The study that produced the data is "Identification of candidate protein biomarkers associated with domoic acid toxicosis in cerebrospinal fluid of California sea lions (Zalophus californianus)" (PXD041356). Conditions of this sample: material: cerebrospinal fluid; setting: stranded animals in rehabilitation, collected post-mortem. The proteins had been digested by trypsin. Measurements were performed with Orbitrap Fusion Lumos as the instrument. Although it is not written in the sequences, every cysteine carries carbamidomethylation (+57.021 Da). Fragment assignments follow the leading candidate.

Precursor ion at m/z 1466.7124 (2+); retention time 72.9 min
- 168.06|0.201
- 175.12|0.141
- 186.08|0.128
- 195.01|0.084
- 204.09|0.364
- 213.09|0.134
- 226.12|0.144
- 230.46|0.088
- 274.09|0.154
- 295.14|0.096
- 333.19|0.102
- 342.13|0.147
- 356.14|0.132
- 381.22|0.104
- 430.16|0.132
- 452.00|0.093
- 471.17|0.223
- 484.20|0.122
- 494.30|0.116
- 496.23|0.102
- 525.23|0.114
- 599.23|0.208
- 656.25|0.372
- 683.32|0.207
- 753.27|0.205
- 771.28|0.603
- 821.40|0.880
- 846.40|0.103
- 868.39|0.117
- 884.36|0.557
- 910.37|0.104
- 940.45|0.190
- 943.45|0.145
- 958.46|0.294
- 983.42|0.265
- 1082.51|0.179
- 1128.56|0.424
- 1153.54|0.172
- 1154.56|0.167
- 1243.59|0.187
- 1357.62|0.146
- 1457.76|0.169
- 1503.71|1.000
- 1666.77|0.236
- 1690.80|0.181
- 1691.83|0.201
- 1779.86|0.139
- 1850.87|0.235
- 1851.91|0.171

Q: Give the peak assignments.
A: y3 +SFK 381.22, y4 +L 494.30, y7 +PDD 821.40, y8 +H 958.46, y10 +GI 1128.56, y11 +D 1243.59, y13 +PY 1503.71, y14 +Y 1666.77, y15 +L 1779.86, y16 +A 1850.87, b2 +DP 213.09, b3 +E 342.13, b4 +E 471.17, b5 +Q 599.23, b6 +G 656.25, b7 +D 771.28, b8 +I 884.36, b9 +V 983.42, b10 +V 1082.51, b11 +A 1153.54, y8-H2O 940.45, b7-H2O 753.27, internal PEE 356.14, internal PEEQ 484.20, internal PYDGIH 683.32

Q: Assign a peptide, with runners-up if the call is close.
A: DPEEQGDIVVALYPYDGIHPDDLSFK
Confidence: very likely

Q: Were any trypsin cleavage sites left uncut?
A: None.